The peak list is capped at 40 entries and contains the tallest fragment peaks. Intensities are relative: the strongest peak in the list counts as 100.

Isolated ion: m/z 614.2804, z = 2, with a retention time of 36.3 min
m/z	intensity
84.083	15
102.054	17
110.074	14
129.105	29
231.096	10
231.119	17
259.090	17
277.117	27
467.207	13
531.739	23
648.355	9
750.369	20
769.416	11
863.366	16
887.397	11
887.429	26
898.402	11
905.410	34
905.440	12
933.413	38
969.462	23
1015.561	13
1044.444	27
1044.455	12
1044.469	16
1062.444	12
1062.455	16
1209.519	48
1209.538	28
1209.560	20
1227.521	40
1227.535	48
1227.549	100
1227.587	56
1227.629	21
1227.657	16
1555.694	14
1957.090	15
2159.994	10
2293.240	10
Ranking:
1. EEAYRFHEF [90%]
Theoretical neutral mass: 1226.5356 Da
Precursor error: +8.6 ppm
Explained intensity: 29%
Bonds covered: 4 of 8
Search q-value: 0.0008
Organism: Homo sapiens
Measured neutral mass: 1226.546 Da
Residues the ladder does not order: Y4-H7
Labelled peaks:
898.402  y6
969.462  y7
259.090  b2
933.413  b7
467.207  b7 2+
1062.455  b8
531.739  b8 2+
277.117  y2-H2O
1044.455  b8-H2O
102.054  a1
231.096  a2
1227.535  precursor
110.074  imm H

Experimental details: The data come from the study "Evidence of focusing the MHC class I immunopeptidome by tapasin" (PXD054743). The sample was sourced from Homo sapiens. The study asks whether the peptide-editing chaperone tapasin focuses the MHC class I peptide repertoire toward high-affinity ligands. MHC class I peptides were eluted from 721.220 cells engineered to express tapasin and one of three closely related allomorphs: HLA-B*44:02 (tapasin dependent), HLA-B*44:05 (tapasin independent) or HLA-B*44:05 W147A (tapasin dependent). The peptides of each line were fractionated into pools and analysed by mass spectrometry. Protease: none. The measurements were made on TripleTOF 5600.